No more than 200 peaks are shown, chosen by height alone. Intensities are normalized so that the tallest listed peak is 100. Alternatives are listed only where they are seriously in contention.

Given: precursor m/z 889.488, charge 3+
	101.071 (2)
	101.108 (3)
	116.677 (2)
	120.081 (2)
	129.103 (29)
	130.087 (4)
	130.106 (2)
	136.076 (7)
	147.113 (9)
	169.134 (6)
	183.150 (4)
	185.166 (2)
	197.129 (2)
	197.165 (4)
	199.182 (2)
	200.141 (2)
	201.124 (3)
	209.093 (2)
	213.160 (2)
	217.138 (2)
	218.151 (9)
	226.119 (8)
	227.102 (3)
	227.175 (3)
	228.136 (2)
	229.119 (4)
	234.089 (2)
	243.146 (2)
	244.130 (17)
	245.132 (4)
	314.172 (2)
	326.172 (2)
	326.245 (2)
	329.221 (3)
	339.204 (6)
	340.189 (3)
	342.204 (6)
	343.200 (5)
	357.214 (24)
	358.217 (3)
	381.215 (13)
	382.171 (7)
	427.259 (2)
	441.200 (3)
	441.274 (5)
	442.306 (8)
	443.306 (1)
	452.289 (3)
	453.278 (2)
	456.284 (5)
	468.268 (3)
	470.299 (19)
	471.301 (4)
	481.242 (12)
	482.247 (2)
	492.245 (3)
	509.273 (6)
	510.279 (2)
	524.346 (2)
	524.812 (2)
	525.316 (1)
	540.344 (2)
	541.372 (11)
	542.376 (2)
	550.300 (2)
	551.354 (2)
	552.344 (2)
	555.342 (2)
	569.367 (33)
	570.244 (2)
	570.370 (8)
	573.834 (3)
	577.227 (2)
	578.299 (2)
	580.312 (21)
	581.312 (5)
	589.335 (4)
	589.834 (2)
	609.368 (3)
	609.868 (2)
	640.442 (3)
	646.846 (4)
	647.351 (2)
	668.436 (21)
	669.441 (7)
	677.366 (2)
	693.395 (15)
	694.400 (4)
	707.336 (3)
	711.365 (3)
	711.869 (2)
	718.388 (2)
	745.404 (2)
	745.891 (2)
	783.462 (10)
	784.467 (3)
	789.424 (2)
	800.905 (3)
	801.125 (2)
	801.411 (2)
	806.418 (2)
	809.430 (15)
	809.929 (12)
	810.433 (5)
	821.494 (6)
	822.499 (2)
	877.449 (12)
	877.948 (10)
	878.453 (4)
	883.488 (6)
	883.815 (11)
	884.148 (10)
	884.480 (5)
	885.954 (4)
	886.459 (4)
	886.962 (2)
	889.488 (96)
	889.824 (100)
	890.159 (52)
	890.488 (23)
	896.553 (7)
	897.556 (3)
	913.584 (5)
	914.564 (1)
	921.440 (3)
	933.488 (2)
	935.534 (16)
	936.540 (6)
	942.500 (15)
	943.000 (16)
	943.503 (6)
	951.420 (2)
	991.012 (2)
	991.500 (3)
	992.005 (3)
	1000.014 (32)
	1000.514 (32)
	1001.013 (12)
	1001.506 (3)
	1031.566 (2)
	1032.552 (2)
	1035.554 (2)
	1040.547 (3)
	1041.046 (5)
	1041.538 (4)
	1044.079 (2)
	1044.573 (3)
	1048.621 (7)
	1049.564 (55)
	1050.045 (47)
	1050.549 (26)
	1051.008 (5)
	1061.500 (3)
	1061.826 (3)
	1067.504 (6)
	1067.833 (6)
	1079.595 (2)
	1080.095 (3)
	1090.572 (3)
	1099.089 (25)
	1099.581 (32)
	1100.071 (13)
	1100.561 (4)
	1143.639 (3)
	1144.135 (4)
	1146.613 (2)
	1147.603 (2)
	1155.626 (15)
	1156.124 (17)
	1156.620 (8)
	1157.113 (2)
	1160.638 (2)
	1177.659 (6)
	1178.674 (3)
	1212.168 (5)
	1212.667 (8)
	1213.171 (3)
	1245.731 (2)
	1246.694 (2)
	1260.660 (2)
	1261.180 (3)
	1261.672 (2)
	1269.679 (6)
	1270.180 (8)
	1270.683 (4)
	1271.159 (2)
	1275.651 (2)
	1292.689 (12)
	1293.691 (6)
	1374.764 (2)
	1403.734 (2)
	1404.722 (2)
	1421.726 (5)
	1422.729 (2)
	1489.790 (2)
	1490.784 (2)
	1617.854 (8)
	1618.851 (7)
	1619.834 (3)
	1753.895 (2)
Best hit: KDILVVDLH[+15.9949]PVEDEINKLAQYAK
Posterior probability: 0.90
Runners-up: none close
Modifications: oxidation on H9
Chemical formula: C120H196N30O38
Monoisotopic mass: 2665.4327 Da
Cleavages seen: 22 of 22
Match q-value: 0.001
Protein match: Tetrahydromethanopterin S-methyltransferase subunit B (mtrB, Q6LWZ1)
Precursor neutral mass: 2665.442 Da
Residues whose order the peaks leave open: none
Marked peaks: 101.071 = imm Q | 101.108 = a1 | 129.103 = y1-H2O | 130.087 = y1-NH3 | 130.106 = y1-H2O+i | 136.076 = imm Y | 147.113 = y1 | 169.134 = int. PV-CO | 185.166 = int. LV-CO | 197.129 = int. PV | 199.182 = int. IL-CO | 200.141 = y2-H2O | 201.124 = y2-NH3 | 213.160 = int. LV | 218.151 = y2 | 226.119 = b2-H2O | 227.102 = b2-NH3 | 227.175 = int. IL | 228.136 = int. IN | 229.119 = int. DI | 243.146 = int. NK | 244.130 = b2 | 245.132 = b2+i | 314.172 = int. VVD | 326.172 = int. PVE | 326.245 = int. ILV | 329.221 = a3 | 339.204 = b3-H2O | 340.189 = b3-NH3 | 342.204 = int. DIL | 357.214 = b3 | 358.217 = b3+i | 381.215 = y3 | 382.171 = int. DLH[+15.9949] | 427.259 = int. LVVD | 441.200 = int. PVED | 441.274 = int. DILV | 442.306 = a4 | 443.306 = a4+i | 452.289 = b4-H2O | 453.278 = b4-NH3 | 468.268 = y8²⁺ | 470.299 = b4 | 471.301 = b4+i | 481.242 = int. VDLH[+15.9949] | 482.247 = int. VDLH[+15.9949]+i | 492.245 = y4-NH3 | 509.273 = y4 | 510.279 = y4+i | 524.812 = y9²⁺ | 525.316 = y9²⁺+i | 541.372 = a5 | 542.376 = a5+i | 551.354 = b5-H2O | 552.344 = b5-NH3 | 569.367 = b5 | 570.244 = int. PVEDE | 570.370 = b5+i | 573.834 = b10²⁺ | 580.312 = y5 | 581.312 = y5+i | 589.335 = y10²⁺ | 589.834 = y10²⁺+i | 640.442 = a6 | 646.846 = y11²⁺ | 647.351 = y11²⁺+i | 668.436 = b6 | 669.441 = b6+i | 693.395 = y6 | 694.400 = y6+i | 711.365 = y12²⁺ | 711.869 = y12²⁺+i | 745.404 = b13²⁺ | 783.462 = b7 | 784.467 = b7+i | 809.430 = y14²⁺ | 809.929 = y14²⁺+i | 810.433 = y14²⁺+2i | 821.494 = y7 | 822.499 = y7+i | 877.449 = y15-NH3²⁺ | 877.948 = y15-NH3²⁺+i | 878.453 = y15-NH3²⁺+2i | 883.488 = precursor-H2O³⁺ | 883.815 = precursor-H2O³⁺+i | 884.148 = precursor-H2O³⁺+2i | 884.480 = precursor-H2O³⁺+3i | 885.954 = y15²⁺ | 886.459 = y15²⁺+i | 886.962 = y15²⁺+2i | 889.488 = precursor³⁺ | 889.824 = precursor³⁺+i | 890.159 = precursor³⁺+2i | 890.488 = precursor³⁺+3i | 896.553 = b8 | 897.556 = b8+i | 933.488 = y16-H2O²⁺ | 935.534 = y8 | 936.540 = y8+i | 942.500 = y16²⁺ | 943.000 = y16²⁺+i | 943.503 = y16²⁺+2i | 991.012 = y17-H2O²⁺ | 991.500 = y17-NH3²⁺ | 992.005 = y17-NH3²⁺+i | 1000.014 = y17²⁺ | 1000.514 = y17²⁺+i | 1001.013 = y17²⁺+2i | 1001.506 = y17²⁺+3i | 1035.554 = b18-NH3²⁺ | 1040.547 = y18-H2O²⁺ | 1041.046 = y18-H2O²⁺+i | 1041.538 = y18-H2O²⁺+2i | 1044.079 = b18²⁺ | 1044.573 = b18²⁺+i | 1048.621 = y9 | 1079.595 = b19²⁺ | 1080.095 = b19²⁺+i | 1090.572 = y19-NH3²⁺ | 1099.089 = y19²⁺ | 1146.613 = y20-H2O²⁺ | 1155.626 = y20²⁺ | 1156.124 = y20²⁺+i | 1156.620 = y20²⁺+2i | 1157.113 = y20²⁺+3i | 1160.638 = y10-NH3 | 1177.659 = y10 | 1212.168 = y21²⁺ | 1212.667 = y21²⁺+i | 1213.171 = y21²⁺+2i | 1245.731 = b11 | 1269.679 = y22²⁺ | 1270.180 = y22²⁺+i | 1270.683 = y22²⁺+2i | 1275.651 = y11-NH3 | 1292.689 = y11 | 1293.691 = y11+i | 1374.764 = b12 | 1403.734 = y12-H2O | 1421.726 = y12 | 1422.729 = y12+i | 1489.790 = b13 | 1490.784 = b13+i | 1617.854 = y14 | 1618.851 = y14+i | 1753.895 = y15-NH3

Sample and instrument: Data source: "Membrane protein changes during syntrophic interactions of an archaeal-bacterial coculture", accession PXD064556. Species in the dataset: Nitratidesulfovibrio vulgaris str. Hildenborough and Methanococcus maripaludis S2. The sample: treatment: monoculture; material: whole cells; medium: CCMA medium, anaerobic, 37 °C; time: stationary phase. Protease used: trypsin. Acquired on Orbitrap Exploris 480 with HCD.